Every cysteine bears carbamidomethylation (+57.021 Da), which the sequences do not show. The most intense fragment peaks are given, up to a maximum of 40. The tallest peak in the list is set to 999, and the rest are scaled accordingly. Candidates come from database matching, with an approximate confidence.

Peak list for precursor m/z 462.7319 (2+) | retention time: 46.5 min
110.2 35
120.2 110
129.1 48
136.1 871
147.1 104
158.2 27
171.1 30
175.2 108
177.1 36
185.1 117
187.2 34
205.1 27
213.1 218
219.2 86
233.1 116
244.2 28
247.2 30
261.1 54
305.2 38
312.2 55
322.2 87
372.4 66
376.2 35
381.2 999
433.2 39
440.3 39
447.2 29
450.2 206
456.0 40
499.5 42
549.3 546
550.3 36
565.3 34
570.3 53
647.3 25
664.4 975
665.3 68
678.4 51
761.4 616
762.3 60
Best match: YPDVQFR, 99%
Modifications: none; Elemental formula: C43H61N11O12; Calculated monoisotopic mass: 923.4501 Da; Bonds covered: 6 of 6; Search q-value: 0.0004; Order taken from the database: none
Fragment assignments: 175.2 (y1), 322.2 (y2), 450.2 (y3), 549.3 (y4), 664.4 (y5), 761.4 (y6), 381.2 (y6(2+)), 261.1 (b2), 376.2 (b3), 158.2 (y1-17), 305.2 (y2-17), 433.2 (y3-17), 647.3 (y5-17), 233.1 (a2), 447.2 (a4), 120.2 (Imm-F), 550.3 (y4 isotope), 665.3 (y5 isotope), 762.3 (y6 isotope)

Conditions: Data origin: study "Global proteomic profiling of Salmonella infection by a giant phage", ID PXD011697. Derived from Salmonella phage SPN3US. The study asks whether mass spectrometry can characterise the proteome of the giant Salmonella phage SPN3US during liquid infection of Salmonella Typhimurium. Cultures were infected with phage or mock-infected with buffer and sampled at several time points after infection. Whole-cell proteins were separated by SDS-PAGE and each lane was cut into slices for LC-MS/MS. Sample conditions: material: cells; medium: M9CA medium with glucose. Proteins were digested with trypsin. The mass spectrometer was Orbitrap Fusion Lumos. Fragments were measured at unit resolution, so match them within 0.5 m/z.